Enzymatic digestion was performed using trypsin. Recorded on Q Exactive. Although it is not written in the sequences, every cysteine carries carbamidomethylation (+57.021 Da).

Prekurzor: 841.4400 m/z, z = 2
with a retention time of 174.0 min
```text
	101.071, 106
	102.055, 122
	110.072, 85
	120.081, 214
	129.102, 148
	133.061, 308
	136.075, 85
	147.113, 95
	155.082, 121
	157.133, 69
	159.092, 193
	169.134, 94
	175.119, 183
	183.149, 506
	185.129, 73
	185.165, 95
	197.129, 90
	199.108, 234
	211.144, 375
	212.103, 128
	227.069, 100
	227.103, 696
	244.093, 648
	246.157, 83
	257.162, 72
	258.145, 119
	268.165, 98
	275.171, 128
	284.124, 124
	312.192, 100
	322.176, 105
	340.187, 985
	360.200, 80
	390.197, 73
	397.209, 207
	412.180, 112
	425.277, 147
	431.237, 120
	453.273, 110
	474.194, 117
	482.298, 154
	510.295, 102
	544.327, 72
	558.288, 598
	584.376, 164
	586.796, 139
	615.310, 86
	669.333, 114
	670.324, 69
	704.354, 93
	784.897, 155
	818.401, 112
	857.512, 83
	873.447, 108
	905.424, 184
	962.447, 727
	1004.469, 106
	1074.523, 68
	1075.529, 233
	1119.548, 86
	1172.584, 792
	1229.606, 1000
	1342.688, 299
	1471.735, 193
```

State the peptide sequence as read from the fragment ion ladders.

The neutral mass of the precursor (m/z 841.4400, 2+) is 1680.865 Da.

y ions read from the C-terminal end; the starting point is water plus a proton (19.018):
y1 175.119: +156.101 = R
y2 246.157: +71.038 = A
y3 360.200: +114.043 = N
y4 431.237: +71.037 = A
y5 544.327: +113.090 = L/I
y6 704.354: +160.027 = C(+57.02)
y7 818.401: +114.047 = N
y8 905.424: +87.023 = S
y9 962.447: +57.023 = G
y10 1075.529: +113.082 = L/I
y11 1172.584: +97.055 = P
y12 1229.606: +57.022 = G
y13 1342.688: +113.082 = L/I
y14 1471.735: +129.047 = E
Taking the last y ion from MH+ leaves 210.14 = perhaps L/I + P (order unknown)

Take a proton (1.007) as the start and read the b series from the N-terminus:
b2 211.144: +210.137 = perhaps L/I + P (order unknown)
b3 340.187: +129.043 = E
b4 453.273: +113.086 = L/I
b5 510.295: +57.022 = G

Combined: <210.137>ELGPLGSNCLANAR. These steps give only the mass of each gap. Any L could be I.

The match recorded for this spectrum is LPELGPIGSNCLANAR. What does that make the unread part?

210.137: LP, 210.137 by calculation
The whole peptide comes to 1680.862 Da, against 1680.865 measured.

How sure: 0.99
Labelled peaks: 175.12 y1 +R | 246.16 y2 +A | 360.20 y3 +N | 431.24 y4 +A | 544.33 y5 +L | 704.35 y6 +C | 818.40 y7 +N | 905.42 y8 +S | 962.45 y9 +G | 1075.53 y10 +I | 1172.58 y11 +P | 586.80 y11^2 | 1229.61 y12 +G | 615.31 y12^2 | 1342.69 y13 +L | 1471.74 y14 +E | 784.90 y15^2 +P | 211.14 b2 +LP | 340.19 b3 +E | 453.27 b4 +L | 510.30 b5 +G | 322.18 b3-18 | 183.15 a2 | 312.19 a3 | 425.28 a4 | 482.30 a5 | 155.08 int. GP | 157.13 int. LA-28 | 185.13 int. LA | 199.11 int. PE-28 | 227.10 int. PE | 258.15 int. IGS | 268.17 int. LGP | 397.21 int. PELG | 102.06 imm(E)